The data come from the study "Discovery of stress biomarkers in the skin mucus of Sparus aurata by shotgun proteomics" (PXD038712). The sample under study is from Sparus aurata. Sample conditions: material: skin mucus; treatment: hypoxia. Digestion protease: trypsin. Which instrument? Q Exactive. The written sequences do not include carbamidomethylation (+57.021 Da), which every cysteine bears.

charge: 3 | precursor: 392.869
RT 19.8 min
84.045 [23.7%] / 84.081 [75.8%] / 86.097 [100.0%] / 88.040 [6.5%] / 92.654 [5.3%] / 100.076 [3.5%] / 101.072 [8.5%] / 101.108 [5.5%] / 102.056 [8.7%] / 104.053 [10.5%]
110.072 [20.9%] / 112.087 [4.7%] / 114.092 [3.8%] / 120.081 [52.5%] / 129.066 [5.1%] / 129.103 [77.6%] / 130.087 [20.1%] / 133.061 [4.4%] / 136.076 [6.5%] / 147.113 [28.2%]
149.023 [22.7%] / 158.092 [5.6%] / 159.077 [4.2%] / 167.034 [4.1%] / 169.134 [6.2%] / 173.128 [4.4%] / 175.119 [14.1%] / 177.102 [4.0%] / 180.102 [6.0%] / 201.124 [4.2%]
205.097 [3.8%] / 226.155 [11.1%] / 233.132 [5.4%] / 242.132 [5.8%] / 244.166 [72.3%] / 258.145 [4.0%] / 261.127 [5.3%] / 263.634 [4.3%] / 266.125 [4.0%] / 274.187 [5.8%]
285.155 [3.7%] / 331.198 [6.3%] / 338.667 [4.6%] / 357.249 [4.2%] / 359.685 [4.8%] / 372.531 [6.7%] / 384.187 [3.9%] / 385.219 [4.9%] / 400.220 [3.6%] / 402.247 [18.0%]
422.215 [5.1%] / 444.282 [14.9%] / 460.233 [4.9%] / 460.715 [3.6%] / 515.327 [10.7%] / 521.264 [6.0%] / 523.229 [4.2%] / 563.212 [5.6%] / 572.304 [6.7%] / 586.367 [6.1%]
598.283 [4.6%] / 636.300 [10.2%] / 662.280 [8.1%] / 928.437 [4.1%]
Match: VKGDM(+15.99)DASLPK
Conf.: 99%
Bonds covered: 6 of 10
Protein: AHNAK nucleoprotein (AHNAK, A0A671VWS5)
Position in protein: 1182-1192
Order not fixed by the main ion series: V1-D4, M5-D6
Interpreted peaks:
84.045 [23.7%] [unknown] / 84.081 [75.8%] [imm K-NH3] / 86.097 [100.0%] [imm L/I] / 88.040 [6.5%] [imm D] / 92.654 [5.3%] [unknown] / 100.076 [3.5%] [unknown] / 101.072 [8.5%] [unknown] / 101.108 [5.5%] [imm K] / 102.056 [8.7%] [unknown] / 104.053 [10.5%] [imm M]
110.072 [20.9%] [unknown] / 112.087 [4.7%] [unknown] / 114.092 [3.8%] [unknown] / 120.081 [52.5%] [unknown] / 129.066 [5.1%] [unknown] / 129.103 [77.6%] [y1-H2O] / 130.087 [20.1%] [y1-NH3] / 133.061 [4.4%] [unknown] / 136.076 [6.5%] [unknown] / 147.113 [28.2%] [y1]
149.023 [22.7%] [unknown] / 158.092 [5.6%] [unknown] / 159.077 [4.2%] [unknown] / 167.034 [4.1%] [unknown] / 169.134 [6.2%] [unknown] / 173.128 [4.4%] [unknown] / 175.119 [14.1%] [unknown] / 177.102 [4.0%] [unknown] / 180.102 [6.0%] [unknown] / 201.124 [4.2%] [unknown]
205.097 [3.8%] [unknown] / 226.155 [11.1%] [y2-H2O] / 233.132 [5.4%] [unknown] / 242.132 [5.8%] [unknown] / 244.166 [72.3%] [y2] / 258.145 [4.0%] [unknown] / 261.127 [5.3%] [unknown] / 263.634 [4.3%] [unknown] / 266.125 [4.0%] [unknown] / 274.187 [5.8%] [unknown]
285.155 [3.7%] [unknown] / 331.198 [6.3%] [unknown] / 338.667 [4.6%] [unknown] / 357.249 [4.2%] [y3] / 359.685 [4.8%] [unknown] / 372.531 [6.7%] [unknown] / 384.187 [3.9%] [unknown] / 385.219 [4.9%] [unknown] / 400.220 [3.6%] [b4] / 402.247 [18.0%] [unknown]
422.215 [5.1%] [unknown] / 444.282 [14.9%] [y4] / 460.233 [4.9%] [unknown] / 460.715 [3.6%] [unknown] / 515.327 [10.7%] [y5] / 521.264 [6.0%] [unknown] / 523.229 [4.2%] [unknown] / 563.212 [5.6%] [unknown] / 572.304 [6.7%] [unknown] / 586.367 [6.1%] [unknown]
598.283 [4.6%] [b6-CH4SO] / 636.300 [10.2%] [unknown] / 662.280 [8.1%] [b6] / 928.437 [4.1%] [unknown]